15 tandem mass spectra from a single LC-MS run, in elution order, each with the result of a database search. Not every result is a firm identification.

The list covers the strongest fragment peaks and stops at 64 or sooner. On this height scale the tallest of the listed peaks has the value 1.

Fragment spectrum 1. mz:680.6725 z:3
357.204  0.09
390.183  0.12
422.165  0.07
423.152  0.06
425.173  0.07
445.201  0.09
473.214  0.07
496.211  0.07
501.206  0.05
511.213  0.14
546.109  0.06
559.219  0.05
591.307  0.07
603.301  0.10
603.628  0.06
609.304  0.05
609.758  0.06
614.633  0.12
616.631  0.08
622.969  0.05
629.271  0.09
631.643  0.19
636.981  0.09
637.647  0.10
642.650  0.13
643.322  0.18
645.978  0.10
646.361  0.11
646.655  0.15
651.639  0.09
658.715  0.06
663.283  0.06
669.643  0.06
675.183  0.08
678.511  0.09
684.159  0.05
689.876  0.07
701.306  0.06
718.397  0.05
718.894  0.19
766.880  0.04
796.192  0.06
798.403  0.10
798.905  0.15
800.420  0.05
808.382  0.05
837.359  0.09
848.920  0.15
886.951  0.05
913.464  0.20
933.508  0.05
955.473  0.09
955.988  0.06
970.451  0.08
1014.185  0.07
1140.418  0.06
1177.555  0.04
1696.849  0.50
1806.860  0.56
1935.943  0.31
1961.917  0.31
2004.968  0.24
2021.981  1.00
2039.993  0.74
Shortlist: {"NTQTC(cam)GVVEEDKAYGLKK": "60%"}
Fragment ions: 2039.993 is precursor | 1696.849 is y15 | 798.905 is y14++ iso1 | 848.920 is y15++ | 798.403 is y14++ | 445.201 is b4 | 689.876 is y12++ | 718.397 is y13++

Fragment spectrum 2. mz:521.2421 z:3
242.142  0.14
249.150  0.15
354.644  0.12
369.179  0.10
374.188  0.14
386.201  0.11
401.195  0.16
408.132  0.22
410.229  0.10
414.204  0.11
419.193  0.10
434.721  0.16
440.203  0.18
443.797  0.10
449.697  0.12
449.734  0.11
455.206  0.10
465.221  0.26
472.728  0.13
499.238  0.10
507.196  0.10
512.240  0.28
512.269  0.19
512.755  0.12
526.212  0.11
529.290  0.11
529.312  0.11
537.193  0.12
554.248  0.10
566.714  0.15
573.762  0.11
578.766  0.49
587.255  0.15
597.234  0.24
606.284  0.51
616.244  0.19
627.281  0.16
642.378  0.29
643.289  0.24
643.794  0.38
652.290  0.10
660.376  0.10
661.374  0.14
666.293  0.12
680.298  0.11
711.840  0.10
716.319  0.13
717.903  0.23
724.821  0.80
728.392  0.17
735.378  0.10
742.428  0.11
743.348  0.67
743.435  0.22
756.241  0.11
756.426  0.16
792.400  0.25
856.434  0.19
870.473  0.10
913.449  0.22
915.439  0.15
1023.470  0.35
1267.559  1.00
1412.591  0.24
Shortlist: {"LYEDQGLHC(cam)EVAK": "99%"}
Fragment ions: 1267.559 is y11-H2O | 724.821 is y12++ | 743.348 is y6 | 606.284 is y5 | 578.766 is y10++ | 643.794 is y11++ iso1 | 643.289 is y11++ | 913.449 is y8 | 856.434 is y7 | 716.319 is y12-NH3++ | 512.755 is y9-NH3++

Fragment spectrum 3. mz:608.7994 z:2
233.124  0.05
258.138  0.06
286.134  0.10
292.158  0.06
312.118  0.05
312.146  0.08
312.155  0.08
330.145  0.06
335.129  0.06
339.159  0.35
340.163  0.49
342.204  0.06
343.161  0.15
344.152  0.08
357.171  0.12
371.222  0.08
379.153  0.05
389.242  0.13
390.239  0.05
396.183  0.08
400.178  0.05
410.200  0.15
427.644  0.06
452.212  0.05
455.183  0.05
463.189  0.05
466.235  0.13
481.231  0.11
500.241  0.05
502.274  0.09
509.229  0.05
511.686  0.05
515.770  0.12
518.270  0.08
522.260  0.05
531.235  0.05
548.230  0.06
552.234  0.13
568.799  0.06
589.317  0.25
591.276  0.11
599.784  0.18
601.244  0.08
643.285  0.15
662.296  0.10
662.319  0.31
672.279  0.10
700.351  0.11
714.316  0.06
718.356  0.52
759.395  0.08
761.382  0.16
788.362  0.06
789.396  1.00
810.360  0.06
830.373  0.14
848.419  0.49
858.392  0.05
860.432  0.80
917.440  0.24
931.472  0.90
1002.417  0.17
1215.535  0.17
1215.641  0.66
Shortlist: {"EGVAAAEAEEIK": "99%"}
Fragment ions: 789.396 is y7 | 931.472 is y9 | 860.432 is y8 | 718.356 is y6 | 339.159 is b4-H2O | 589.317 is y5 | 343.161 is internal-AAAE | 410.200 is b5-H2O | 389.242 is y3 | 466.235 is y9++ | 357.171 is b4 | 515.770 is y10++ | 700.351 is y6-H2O | 481.231 is b6-H2O | 286.134 is b3 | 371.222 is y3-H2O | 518.270 is y4 | 810.360 is b9-H2O

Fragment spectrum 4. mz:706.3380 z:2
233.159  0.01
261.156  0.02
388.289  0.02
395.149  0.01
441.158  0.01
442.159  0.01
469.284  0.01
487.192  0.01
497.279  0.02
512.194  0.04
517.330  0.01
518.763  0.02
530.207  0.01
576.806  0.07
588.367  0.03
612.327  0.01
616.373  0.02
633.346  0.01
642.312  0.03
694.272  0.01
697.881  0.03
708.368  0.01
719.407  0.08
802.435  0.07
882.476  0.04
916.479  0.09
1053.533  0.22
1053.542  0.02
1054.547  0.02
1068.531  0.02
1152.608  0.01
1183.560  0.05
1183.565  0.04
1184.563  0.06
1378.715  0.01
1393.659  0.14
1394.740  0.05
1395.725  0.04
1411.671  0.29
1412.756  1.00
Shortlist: {"EVDDAYMAELKK": "90%"}
Fragment ions: 1411.671 is precursor | 719.407 is y6 | 1184.563 is y10 iso1 | 1183.565 is y10 | 512.194 is b5-H2O | 882.476 is y7 | 588.367 is y5 | 388.289 is y3 | 1068.531 is y9 | 530.207 is b5 | 441.158 is b4-H2O | 517.330 is y4
Looks chimeric with: FIVHNGEINTIR [z=2] - 261.156 is b2 | 616.373 is y5 | 802.435 is y7 | 916.479 is y8 | 1053.533 is y9 | 1152.608 is y10

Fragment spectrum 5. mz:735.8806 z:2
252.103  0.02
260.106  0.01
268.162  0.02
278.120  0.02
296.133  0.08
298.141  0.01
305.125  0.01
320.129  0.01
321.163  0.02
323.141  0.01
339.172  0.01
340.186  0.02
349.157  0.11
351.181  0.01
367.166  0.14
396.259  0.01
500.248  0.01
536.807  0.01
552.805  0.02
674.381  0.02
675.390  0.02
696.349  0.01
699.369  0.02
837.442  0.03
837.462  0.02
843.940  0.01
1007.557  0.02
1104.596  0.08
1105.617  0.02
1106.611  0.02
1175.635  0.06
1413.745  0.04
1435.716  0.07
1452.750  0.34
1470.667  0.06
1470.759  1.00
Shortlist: {"GHTAPGLYSVLAER": "90%"}
Fragment ions: 1470.759 is precursor | 367.166 is b4 | 349.157 is b4-H2O | 296.133 is b3 | 1104.596 is y10 | 1175.635 is y11 | 1413.745 is y13 | 837.442 is y7 | 278.120 is b3-H2O | 552.805 is y10++ | 674.381 is y6 | 1007.557 is y9 | 268.162 is internal-PGL

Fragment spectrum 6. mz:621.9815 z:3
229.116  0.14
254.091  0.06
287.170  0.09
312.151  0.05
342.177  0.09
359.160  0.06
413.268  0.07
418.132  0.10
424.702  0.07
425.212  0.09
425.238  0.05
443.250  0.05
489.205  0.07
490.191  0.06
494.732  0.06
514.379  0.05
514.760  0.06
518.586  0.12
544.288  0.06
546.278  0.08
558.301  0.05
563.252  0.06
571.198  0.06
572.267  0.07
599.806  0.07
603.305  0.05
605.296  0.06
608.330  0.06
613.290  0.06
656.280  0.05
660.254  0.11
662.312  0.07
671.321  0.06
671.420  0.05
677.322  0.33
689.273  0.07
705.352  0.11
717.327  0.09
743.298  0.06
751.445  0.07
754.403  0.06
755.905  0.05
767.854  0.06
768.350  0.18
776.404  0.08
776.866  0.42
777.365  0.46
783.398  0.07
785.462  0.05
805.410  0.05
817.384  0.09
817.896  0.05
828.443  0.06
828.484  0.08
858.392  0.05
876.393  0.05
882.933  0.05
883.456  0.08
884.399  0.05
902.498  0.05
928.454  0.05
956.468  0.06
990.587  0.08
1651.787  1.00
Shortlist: {"VIVPDKYTGDVMGDLNK": "90%"}
Fragment ions: 1651.787 is y15 | 777.365 is y14++ iso1 | 776.866 is y14++ | 677.322 is y6 | 768.350 is y14-NH3++ | 817.384 is y15-H2O++ | 546.278 is y5 | 776.404 is y7 | 662.312 is y12-NH3++ | 767.854 is y14-H2O++ | 312.151 is internal-VPD | 882.933 is y16++ | 817.896 is y15-NH3++ | 425.238 is internal-IVPD

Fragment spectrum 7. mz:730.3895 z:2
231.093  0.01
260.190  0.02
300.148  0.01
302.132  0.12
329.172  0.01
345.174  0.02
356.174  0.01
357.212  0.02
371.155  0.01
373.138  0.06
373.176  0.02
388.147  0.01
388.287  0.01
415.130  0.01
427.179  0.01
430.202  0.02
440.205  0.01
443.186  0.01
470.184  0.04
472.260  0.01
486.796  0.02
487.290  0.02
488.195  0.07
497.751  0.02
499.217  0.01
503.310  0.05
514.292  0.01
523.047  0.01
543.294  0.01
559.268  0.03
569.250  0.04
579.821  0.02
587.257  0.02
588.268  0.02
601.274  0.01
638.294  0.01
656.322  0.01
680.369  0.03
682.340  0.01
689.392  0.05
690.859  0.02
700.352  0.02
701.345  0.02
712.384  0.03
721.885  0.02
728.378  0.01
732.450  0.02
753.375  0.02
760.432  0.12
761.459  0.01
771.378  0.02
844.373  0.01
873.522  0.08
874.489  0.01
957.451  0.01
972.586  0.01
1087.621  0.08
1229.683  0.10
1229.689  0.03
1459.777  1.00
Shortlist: {"TEAADVLAWDKLK": "99%"}
Fragment ions: 1459.777 is precursor | 760.432 is y6 | 302.132 is b3 | 1087.621 is y9 | 873.522 is y7 | 488.195 is b5 | 689.392 is y5 | 503.310 is y4 | 569.250 is b6-H2O | 470.184 is b5-H2O | 559.268 is a6 | 1229.689 is y11 | 579.821 is y10++ | 260.190 is y2 | 587.257 is b6 | 373.176 is b4 | 430.202 is internal-WDK | 753.375 is b8-H2O | 721.885 is precursor-NH3++ | 357.212 is internal-DKL | 771.378 is b8 | 486.796 is y8++ | 345.174 is a4 | 700.352 is b7 | 388.287 is y3 | 957.451 is b9 | 231.093 is b2 | 682.340 is b7-H2O | 972.586 is y8

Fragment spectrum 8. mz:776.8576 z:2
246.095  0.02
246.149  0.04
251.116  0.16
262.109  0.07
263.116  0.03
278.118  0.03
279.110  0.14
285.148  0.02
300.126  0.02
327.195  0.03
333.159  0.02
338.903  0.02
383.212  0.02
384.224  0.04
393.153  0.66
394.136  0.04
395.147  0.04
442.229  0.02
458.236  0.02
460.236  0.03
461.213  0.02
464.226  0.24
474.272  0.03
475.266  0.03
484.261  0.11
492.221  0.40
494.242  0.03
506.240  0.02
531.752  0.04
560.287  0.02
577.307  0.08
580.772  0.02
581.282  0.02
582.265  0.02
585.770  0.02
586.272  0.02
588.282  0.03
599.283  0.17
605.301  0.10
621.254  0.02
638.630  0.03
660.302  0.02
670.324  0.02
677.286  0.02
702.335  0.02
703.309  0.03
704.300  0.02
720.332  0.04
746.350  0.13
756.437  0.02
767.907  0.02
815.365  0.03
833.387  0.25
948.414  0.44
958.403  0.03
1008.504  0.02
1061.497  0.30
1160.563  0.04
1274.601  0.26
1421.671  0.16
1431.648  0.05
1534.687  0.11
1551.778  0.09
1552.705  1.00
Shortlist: {"MFNVIDSFDTHAR": "99%"}
Fragment ions: 1552.705 is precursor | 393.153 is b3 | 948.414 is y8 | 492.221 is b4 | 1061.497 is y9 | 1274.601 is y11 | 833.387 is y7 | 464.226 is a4 | 599.283 is y5 | 251.116 is a2 | 1421.671 is y12 | 279.110 is b2 | 746.350 is y6 | 484.261 is y4 | 605.301 is b5 | 577.307 is a5 | 720.332 is b6 | 1160.563 is y10 | 703.309 is b6-NH3 | 815.365 is y7-H2O | 588.282 is b5-NH3 | 702.335 is b6-H2O | 580.772 is y10++ | 581.282 is y5-H2O | 582.265 is y5-NH3 | 442.229 is internal-NVID | 383.212 is y3

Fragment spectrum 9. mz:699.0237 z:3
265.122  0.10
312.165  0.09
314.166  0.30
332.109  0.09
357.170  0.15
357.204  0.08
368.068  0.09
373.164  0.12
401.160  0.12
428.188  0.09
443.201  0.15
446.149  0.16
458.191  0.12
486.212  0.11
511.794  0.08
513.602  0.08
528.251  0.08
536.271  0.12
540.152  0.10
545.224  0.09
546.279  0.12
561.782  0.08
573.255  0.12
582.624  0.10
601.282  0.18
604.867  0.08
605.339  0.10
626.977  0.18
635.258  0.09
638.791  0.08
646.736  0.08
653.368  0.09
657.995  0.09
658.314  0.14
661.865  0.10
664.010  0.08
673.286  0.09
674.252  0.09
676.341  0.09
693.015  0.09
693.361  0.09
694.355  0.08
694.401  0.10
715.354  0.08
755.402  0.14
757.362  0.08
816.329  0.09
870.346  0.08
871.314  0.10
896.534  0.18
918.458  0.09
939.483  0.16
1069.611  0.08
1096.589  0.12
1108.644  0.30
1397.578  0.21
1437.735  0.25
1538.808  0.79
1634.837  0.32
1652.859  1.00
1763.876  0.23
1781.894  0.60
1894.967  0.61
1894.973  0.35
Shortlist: {"AELENTDDVAAAAHLGTVIGK": "90%"}
Fragment ions: 1652.859 is y17 | 1538.808 is y16 | 1781.894 is y18 | 1894.973 is y19 | 1634.837 is y17-H2O | 314.166 is b3 | 1108.644 is y12 | 1437.735 is y15 | 1763.876 is y18-H2O | 939.483 is y19-NH3++ | 446.149 is internal-NTDD | 658.314 is b6 | 661.865 is y14++ | 871.314 is b8-NH3 | 332.109 is internal-TDD | 653.368 is y14-NH3++ | 693.015 is precursor-H2O+++ | 693.361 is precursor-NH3+++ | 870.346 is b8-H2O

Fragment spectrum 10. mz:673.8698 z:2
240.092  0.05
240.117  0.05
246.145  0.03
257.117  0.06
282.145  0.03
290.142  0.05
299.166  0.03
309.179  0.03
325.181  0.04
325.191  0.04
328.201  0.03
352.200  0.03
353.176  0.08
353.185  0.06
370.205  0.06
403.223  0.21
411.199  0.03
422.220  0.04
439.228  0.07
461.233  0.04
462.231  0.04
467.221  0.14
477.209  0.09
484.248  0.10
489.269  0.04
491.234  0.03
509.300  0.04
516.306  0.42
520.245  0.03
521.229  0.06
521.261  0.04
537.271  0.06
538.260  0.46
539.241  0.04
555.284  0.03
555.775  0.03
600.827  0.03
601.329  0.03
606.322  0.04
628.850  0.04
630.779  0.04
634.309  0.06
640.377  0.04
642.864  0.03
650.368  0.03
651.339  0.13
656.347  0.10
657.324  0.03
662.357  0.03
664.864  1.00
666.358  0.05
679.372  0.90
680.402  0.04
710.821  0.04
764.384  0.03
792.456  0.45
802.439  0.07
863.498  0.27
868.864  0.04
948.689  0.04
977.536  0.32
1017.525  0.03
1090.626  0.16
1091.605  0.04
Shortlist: {"QQLNALYIIDR": "99%"}
Fragment ions: 664.864 is precursor-H2O++ | 679.372 is y5 | 538.260 is b5-NH3 | 792.456 is y6 | 516.306 is y4 | 977.536 is y8 | 863.498 is y7 | 403.223 is y3 | 1090.626 is y9 | 467.221 is b4-NH3 | 651.339 is b6-NH3 | 484.248 is b4 | 353.185 is b3-NH3 | 370.205 is b3 | 537.271 is b5-H2O | 290.142 is y2 | 240.092 is b2-NH3 | 462.231 is internal-NALY | 489.269 is y8++ | 555.284 is b5 | 650.368 is b6-H2O | 662.357 is y5-NH3 | 601.329 is y10-NH3++ | 600.827 is y10-H2O++ | 352.200 is b3-H2O

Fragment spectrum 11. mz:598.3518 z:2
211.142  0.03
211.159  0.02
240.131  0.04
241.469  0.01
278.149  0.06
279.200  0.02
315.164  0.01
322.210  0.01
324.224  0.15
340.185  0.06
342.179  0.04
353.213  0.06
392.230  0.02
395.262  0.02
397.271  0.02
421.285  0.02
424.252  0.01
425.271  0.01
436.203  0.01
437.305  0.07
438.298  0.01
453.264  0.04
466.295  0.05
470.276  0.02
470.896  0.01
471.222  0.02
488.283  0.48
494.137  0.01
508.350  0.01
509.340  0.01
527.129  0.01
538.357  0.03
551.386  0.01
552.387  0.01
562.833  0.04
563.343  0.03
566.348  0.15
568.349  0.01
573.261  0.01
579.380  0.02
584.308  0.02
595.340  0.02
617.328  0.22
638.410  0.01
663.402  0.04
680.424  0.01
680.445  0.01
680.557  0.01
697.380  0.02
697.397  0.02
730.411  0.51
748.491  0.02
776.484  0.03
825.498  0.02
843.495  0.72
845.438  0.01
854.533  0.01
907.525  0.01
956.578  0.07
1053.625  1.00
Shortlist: {"AAPILLEPIMK": "99%"}
Fragment ions: 1053.625 is y9 | 843.495 is y7 | 730.411 is y6 | 488.283 is y4 | 617.328 is y5 | 566.348 is internal-PILLE | 324.224 is internal-PIL | 956.578 is y8 | 437.305 is internal-PILL | 278.149 is y2 | 353.213 is b4 | 340.185 is internal-LEP | 466.295 is b5 | 342.179 is internal-PIM | 240.131 is b3 | 453.264 is internal-LLEP | 562.833 is y10++ | 663.402 is internal-PILLEP | 211.142 is internal-PI | 470.276 is y8-NH3++ | 579.380 is b6 | 471.222 is internal-EPIM | 395.262 is internal-APIL | 825.498 is y7-H2O | 551.386 is a6

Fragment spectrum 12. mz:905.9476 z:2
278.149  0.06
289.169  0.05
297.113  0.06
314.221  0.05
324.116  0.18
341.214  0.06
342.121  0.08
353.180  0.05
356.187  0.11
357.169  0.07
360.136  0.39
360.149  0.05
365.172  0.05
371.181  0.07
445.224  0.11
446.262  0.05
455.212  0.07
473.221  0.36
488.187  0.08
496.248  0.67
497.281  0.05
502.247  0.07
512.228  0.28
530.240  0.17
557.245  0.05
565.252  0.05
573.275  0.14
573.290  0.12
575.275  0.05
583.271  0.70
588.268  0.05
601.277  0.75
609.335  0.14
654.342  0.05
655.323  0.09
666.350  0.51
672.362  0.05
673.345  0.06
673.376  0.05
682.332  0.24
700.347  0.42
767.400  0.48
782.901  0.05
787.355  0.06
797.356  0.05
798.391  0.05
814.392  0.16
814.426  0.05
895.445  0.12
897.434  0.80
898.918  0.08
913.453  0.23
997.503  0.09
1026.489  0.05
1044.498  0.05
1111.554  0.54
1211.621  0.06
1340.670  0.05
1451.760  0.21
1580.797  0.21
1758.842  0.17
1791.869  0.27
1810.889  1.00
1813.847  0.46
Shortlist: {"ETELGAVNVMTGIYTGR": "99%"}
Fragment ions: 1810.889 is precursor | 897.434 is precursor-NH3++ | 601.277 is b6 | 583.271 is b6-H2O | 496.248 is y4 | 1111.554 is y10 | 666.350 is y6 | 767.400 is y7 | 700.347 is b7 | 360.136 is b3 | 473.221 is b4 | 512.228 is b5-H2O | 682.332 is b7-H2O | 913.453 is b9 | 1580.797 is y15 | 1451.760 is y14 | 530.240 is b5 | 814.392 is b8 | 609.335 is y5 | 895.445 is b9-H2O | 445.224 is a4 | 997.503 is y9 | 342.121 is b3-H2O | 455.212 is b4-H2O | 502.247 is a5 | 341.214 is internal-LGAV | 797.356 is b8-NH3 | 1026.489 is b10-H2O | 1044.498 is b10

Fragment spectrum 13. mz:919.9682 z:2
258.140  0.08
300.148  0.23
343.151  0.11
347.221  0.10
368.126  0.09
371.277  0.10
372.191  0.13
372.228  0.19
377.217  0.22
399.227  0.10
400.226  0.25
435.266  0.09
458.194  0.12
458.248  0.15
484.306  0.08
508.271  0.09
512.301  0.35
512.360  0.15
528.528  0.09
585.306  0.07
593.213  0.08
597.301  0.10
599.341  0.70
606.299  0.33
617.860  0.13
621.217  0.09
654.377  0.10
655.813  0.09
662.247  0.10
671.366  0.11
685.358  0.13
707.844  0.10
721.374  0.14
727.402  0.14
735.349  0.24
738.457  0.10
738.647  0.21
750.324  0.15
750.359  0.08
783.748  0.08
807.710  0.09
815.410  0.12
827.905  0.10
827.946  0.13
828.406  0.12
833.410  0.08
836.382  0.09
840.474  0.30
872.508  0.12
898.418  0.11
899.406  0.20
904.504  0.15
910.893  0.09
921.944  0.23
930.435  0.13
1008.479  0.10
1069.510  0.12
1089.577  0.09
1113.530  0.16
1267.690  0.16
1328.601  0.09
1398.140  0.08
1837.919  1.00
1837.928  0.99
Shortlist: {"LADVLSQITYEGDSSLK": "99%"}
Fragment ions: 599.341 is b6 | 512.301 is b5 | 606.299 is y6 | 840.474 is b8 | 735.349 is y7 | 727.402 is b7 | 828.406 is y15++ iso1 | 898.418 is y8 | 399.227 is b4 | 827.905 is y15++ | 655.813 is y12-NH3++

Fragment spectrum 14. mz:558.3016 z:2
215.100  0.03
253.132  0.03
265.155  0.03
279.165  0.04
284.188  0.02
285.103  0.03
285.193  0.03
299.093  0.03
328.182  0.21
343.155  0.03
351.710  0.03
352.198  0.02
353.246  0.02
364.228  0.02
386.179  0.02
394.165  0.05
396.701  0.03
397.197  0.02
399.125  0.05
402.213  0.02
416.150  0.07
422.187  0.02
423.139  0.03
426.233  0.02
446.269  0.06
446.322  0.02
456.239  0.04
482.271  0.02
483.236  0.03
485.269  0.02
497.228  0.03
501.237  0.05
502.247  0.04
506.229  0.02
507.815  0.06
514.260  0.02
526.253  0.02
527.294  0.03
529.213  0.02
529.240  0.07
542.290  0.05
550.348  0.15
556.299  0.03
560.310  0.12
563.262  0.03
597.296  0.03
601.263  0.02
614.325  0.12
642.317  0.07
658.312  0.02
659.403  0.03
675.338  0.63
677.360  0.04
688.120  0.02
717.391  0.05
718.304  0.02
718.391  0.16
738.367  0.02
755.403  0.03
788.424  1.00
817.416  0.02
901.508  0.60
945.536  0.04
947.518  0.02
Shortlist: {"DVIIDNWLK": "99%"}
Fragment ions: 788.424 is y6 | 675.338 is y5 | 901.508 is y7 | 328.182 is b3 | 560.310 is y4 | 416.150 is internal-DNW | 446.269 is y3 | 456.239 is internal-IIDN | 343.155 is internal-IDN | 215.100 is b2 | 556.299 is b5 | 658.312 is y5-NH3

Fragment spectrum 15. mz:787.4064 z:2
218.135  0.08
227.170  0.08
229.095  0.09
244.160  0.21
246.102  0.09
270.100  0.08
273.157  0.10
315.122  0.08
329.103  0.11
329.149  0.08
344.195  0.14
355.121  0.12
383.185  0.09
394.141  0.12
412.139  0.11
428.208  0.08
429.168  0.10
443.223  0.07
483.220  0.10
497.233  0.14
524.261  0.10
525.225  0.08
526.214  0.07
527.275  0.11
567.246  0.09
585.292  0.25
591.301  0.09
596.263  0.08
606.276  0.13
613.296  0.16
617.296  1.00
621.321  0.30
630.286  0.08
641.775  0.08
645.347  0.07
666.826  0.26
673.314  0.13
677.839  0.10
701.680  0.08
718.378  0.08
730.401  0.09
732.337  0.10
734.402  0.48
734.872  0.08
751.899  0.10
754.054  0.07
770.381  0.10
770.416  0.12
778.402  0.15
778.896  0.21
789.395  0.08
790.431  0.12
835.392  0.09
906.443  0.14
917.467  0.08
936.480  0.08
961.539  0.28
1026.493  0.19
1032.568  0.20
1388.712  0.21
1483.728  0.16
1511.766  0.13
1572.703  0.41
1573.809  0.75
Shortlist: {"ANEGGLANILDYVPK": "90%"}
Fragment ions: 1573.809 is precursor | 734.402 is y6 | 621.321 is y5 | 961.539 is y8 | 778.896 is precursor-NH3++ | 1032.568 is y9 | 613.296 is b7 | 778.402 is precursor-H2O++ | 355.121 is b4-NH3 | 412.139 is b5-NH3 | 429.168 is b5 | 751.899 is y14++ | 936.480 is b10-NH3 | 596.263 is b7-NH3 | 525.225 is b6-NH3

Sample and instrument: The digesting enzyme was trypsin.